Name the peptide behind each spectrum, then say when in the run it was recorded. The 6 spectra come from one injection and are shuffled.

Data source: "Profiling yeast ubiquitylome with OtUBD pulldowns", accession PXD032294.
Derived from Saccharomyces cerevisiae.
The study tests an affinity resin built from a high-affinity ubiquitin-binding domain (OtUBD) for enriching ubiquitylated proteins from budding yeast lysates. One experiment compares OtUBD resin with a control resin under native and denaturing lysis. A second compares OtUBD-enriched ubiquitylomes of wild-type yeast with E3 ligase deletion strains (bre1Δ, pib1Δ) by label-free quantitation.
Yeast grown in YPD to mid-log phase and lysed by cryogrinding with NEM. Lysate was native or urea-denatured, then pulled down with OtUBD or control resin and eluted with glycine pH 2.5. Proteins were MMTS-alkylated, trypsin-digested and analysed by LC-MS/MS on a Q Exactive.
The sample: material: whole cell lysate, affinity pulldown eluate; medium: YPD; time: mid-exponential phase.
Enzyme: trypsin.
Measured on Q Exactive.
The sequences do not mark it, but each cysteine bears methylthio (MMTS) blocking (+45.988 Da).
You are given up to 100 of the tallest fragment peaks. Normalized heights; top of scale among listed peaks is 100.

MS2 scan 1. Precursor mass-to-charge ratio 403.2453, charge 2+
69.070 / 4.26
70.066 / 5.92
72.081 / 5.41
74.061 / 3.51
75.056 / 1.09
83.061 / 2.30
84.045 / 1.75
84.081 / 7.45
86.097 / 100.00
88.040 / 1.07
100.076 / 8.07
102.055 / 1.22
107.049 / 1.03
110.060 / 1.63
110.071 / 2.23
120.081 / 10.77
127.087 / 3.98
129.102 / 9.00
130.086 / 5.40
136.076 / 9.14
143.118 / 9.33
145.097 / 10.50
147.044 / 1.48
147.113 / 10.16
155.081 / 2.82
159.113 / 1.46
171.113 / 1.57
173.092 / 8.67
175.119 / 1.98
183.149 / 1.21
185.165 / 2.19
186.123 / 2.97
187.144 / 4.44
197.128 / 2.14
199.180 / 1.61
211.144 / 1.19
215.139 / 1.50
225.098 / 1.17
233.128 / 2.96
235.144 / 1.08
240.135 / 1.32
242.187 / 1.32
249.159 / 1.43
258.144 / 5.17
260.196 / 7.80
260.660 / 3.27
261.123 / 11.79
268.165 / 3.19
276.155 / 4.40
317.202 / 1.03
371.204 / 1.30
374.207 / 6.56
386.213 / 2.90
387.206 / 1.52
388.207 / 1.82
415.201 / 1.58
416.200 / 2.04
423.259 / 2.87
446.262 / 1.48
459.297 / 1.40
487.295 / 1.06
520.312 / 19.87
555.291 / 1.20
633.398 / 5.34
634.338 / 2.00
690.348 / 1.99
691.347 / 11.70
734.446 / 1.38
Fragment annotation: {"147.113": "y1", "260.196": "y2", "423.259": "y3", "520.312": "y4", "260.660": "y4++", "633.398": "y5", "317.202": "y5++", "734.446": "y6", "173.092": "b2", "129.102": "y1-H2O", "130.086": "y1-NH3", "242.187": "y2-H2O", "155.081": "b2-H2O", "268.165": "b3-H2O", "145.097": "a2", "183.149": "internal LP-CO", "187.144": "internal TL-CO", "197.128": "internal TL-H2O", "211.144": "internal LP", "215.139": "internal TL", "233.128": "internal PY-CO", "261.123": "internal PY", "374.207": "internal LPY", "487.295": "internal LPYI", "70.066": "Imm-P", "74.061": "Imm-T", "84.081": "Imm-K-NH3", "86.097": "Imm-L/I", "136.076": "Imm-Y"}
Putative peptide: ATLPYIK
Confidence: 99%
tR = 78.4 min

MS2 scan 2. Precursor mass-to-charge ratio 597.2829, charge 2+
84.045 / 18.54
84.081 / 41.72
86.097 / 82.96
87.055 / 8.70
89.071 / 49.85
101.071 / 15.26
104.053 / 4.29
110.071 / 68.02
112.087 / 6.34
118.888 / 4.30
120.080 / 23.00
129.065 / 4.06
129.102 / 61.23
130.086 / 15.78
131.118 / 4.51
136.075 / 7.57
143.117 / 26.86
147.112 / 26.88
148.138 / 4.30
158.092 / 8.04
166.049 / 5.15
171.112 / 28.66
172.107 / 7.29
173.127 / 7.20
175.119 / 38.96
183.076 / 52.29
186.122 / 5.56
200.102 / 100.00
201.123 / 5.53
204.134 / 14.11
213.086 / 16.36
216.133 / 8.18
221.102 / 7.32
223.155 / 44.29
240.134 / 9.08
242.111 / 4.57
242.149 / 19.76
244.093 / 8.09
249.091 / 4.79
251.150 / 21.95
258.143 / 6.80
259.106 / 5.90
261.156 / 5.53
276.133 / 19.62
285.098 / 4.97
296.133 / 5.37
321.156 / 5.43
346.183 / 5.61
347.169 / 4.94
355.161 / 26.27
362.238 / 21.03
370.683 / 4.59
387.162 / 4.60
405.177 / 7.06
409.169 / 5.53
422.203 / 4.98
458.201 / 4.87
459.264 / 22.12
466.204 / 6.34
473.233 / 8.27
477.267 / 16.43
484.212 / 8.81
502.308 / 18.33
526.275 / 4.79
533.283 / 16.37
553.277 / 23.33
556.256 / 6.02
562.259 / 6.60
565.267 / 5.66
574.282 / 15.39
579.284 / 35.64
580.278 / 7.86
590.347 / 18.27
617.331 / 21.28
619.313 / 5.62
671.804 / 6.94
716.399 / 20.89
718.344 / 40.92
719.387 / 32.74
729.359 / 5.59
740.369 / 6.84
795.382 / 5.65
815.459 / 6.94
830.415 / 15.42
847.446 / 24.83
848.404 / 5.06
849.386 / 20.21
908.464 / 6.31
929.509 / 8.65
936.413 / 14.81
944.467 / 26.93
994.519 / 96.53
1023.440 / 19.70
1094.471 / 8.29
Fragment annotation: {"175.119": "y1", "346.183": "y3", "459.264": "y4", "574.282": "y5", "718.344": "y7", "849.386": "y8", "936.413": "y9", "1023.440": "y10", "1094.471": "y11", "171.112": "b2", "258.143": "b3", "158.092": "y1-NH3", "240.134": "b3-H2O", "458.201": "b5-H2O", "143.117": "a2", "86.097": "Imm-L/I", "87.055": "Imm-N", "104.053": "Imm-M", "112.087": "Imm-R-NH3"}
Putative peptide: VASSMGSDIGNR
Confidence: 99%
Probably mixed in: AQFQELDSKK, charge 2, m/z 597.31; its peaks: y1 147.112, b2 200.102, b3 347.169, y3 362.238, y4 477.267, y5 590.347, y6 719.387, y7 847.446, y8 994.519
tR = 45.4 min

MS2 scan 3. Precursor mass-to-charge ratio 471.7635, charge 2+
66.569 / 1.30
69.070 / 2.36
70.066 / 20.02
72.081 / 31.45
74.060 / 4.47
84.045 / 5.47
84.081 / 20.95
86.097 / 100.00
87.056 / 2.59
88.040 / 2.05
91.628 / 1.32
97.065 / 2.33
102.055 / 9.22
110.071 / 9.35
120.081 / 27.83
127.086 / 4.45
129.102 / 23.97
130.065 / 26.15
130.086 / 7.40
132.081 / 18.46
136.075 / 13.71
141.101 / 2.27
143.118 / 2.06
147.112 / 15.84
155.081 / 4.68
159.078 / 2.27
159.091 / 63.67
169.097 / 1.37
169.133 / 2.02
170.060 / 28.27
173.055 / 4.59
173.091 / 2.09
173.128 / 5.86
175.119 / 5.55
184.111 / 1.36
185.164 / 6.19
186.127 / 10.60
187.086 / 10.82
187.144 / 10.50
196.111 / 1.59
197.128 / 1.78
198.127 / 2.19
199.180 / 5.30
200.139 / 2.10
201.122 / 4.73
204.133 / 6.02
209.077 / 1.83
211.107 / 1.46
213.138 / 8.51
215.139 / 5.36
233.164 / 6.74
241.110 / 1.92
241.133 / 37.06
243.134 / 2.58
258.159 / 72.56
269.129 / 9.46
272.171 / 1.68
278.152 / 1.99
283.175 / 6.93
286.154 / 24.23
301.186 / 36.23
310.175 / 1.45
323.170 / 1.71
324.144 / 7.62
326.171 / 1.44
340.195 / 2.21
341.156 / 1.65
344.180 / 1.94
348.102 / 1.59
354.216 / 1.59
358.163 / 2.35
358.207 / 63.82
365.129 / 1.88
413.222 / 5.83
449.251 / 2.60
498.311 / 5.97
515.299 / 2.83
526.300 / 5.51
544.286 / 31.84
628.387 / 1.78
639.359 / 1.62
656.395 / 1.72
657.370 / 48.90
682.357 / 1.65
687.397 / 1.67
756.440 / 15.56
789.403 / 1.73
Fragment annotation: {"147.112": "y1", "204.133": "y2", "301.186": "y3", "358.207": "y4", "544.286": "y5", "657.370": "y6", "756.440": "y7", "286.154": "b2", "129.102": "y1-H2O", "130.086": "y1-NH3", "283.175": "y3-H2O", "340.195": "y4-H2O", "258.159": "a2", "127.086": "internal GP-CO", "155.081": "internal GP", "70.066": "Imm-P", "72.081": "Imm-V", "84.081": "Imm-K-NH3", "86.097": "Imm-L/I", "159.091": "Imm-W"}
Putative peptide: WVIWGPGK
Confidence: 99%
tR = 118.3 min

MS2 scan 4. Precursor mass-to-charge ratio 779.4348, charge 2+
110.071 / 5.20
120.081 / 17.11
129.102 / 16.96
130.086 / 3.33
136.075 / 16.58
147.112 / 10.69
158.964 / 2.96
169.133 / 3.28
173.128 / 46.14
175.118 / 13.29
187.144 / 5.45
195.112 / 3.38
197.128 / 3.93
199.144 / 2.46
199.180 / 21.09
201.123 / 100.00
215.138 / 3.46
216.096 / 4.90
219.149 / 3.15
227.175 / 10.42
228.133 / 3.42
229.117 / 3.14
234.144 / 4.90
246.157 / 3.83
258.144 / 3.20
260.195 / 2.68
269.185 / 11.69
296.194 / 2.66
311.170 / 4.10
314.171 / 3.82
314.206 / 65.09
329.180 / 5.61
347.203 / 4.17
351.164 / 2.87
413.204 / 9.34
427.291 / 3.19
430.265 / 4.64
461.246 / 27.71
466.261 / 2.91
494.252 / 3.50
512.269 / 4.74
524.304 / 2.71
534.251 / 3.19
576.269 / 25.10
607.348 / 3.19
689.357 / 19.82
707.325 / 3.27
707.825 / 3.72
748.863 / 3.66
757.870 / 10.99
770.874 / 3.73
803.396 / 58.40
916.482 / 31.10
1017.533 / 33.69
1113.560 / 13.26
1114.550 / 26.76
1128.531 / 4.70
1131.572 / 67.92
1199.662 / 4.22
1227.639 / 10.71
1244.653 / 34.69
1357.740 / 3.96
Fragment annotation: {"175.118": "y1", "246.157": "y2", "347.203": "y3", "461.246": "y4", "576.269": "y5", "689.357": "y6", "803.396": "y7", "916.482": "y8", "1017.533": "y9", "1131.572": "y10", "1244.653": "y11", "1357.740": "y12", "201.123": "b2", "314.206": "b3", "427.291": "b4", "1113.560": "y10-H2O", "1114.550": "y10-NH3", "1227.639": "y11-NH3", "296.194": "b3-H2O", "524.304": "b5-NH3", "173.128": "a2", "187.144": "internal TL-CO", "197.128": "internal TL-H2O", "199.180": "internal LL-CO", "215.138": "internal TL", "216.096": "internal NT", "227.175": "internal LL", "228.133": "internal LN", "229.117": "internal ID", "311.170": "internal LNT-H2O", "329.180": "internal LNT"}
Putative peptide: SLLLNTLNIDNTAR
Confidence: 99%
tR = 128.9 min

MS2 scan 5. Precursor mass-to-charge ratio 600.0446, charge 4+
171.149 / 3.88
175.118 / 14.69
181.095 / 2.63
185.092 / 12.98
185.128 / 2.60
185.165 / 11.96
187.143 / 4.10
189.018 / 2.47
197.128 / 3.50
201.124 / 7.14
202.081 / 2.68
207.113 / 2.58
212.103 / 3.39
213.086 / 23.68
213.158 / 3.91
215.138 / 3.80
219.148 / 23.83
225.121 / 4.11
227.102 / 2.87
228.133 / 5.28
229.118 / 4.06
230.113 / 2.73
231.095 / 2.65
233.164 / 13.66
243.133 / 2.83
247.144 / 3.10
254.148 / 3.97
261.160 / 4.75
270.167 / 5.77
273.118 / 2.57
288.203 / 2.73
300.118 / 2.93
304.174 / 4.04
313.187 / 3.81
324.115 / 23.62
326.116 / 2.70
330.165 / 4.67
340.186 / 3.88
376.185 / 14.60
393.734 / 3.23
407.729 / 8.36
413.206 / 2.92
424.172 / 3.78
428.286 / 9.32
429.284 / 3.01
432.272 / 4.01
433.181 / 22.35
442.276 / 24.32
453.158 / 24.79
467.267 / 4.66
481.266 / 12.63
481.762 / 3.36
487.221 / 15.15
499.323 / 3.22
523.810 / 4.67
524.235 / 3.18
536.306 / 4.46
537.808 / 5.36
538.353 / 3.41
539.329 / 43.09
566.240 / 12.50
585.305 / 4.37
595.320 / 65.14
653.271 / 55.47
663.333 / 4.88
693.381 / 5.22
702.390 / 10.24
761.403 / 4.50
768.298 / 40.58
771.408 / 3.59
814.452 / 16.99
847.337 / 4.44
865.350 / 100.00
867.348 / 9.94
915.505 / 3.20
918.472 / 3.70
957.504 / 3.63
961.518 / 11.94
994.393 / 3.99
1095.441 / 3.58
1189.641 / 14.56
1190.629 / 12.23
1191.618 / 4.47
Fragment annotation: {"175.118": "y1", "324.115": "y2", "453.158": "y3", "566.240": "y4", "653.271": "y5", "768.298": "y6", "865.350": "y7", "433.181": "y7++", "994.393": "y8", "1095.441": "y9", "304.174": "b2", "432.272": "b3", "814.452": "b7", "407.729": "b7++", "961.518": "b8", "481.266": "b8++", "537.808": "b9++", "1189.641": "b10", "595.320": "b10++", "702.390": "b12++", "847.337": "y7-H2O", "424.172": "y7-H2O++", "693.381": "b12-H2O++", "185.092": "internal PD-CO", "187.143": "internal IT-CO", "197.128": "internal IT-H2O", "201.124": "internal SI", "213.086": "internal PD", "215.138": "internal IT", "219.148": "internal VF-CO", "225.121": "internal IE-H2O", "227.102": "internal PE", "229.118": "internal LD", "231.095": "internal TE", "233.164": "internal FL-CO", "243.133": "internal IE", "247.144": "internal VF", "261.160": "internal FL", "300.118": "internal PDS", "330.165": "internal DIT", "376.185": "internal FLD"}
Putative peptide: FRKPEGVFLDITEPDSIECR
Confidence: 99%
tR = 134.5 min

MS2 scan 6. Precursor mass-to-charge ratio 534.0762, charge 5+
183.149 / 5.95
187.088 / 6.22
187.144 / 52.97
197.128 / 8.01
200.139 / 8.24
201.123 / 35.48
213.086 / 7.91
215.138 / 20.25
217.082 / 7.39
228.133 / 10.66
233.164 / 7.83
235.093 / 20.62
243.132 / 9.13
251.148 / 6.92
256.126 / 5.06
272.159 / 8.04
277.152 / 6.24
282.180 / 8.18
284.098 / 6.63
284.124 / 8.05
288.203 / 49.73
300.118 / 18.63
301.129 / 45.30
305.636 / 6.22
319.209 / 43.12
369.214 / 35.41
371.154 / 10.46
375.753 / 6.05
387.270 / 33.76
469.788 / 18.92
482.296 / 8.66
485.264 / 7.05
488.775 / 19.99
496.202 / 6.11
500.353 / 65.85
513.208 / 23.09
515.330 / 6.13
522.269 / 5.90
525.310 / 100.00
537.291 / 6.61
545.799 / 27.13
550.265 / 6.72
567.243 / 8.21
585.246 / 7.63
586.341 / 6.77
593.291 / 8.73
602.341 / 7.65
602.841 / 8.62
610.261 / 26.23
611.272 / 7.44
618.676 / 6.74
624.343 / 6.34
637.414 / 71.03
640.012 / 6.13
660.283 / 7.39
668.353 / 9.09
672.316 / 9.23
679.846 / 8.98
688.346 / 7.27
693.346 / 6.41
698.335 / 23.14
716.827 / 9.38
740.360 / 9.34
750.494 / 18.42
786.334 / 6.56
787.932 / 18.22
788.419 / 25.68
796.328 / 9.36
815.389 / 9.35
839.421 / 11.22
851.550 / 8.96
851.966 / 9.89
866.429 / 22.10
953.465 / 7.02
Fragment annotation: {"586.341": "y4", "488.775": "y7++", "545.799": "y8++", "602.341": "y9++", "787.932": "y12++", "851.966": "y13++", "624.343": "y15+++", "301.129": "b2", "513.208": "b4", "610.261": "b5", "305.636": "b5++", "796.328": "b7", "611.272": "b11++", "537.291": "y8-NH3++", "602.841": "y9++ isotope"}
Putative peptide: YHPDPADPAKELELNFSRPWKR
Confidence: 99%
tR = 117.3 min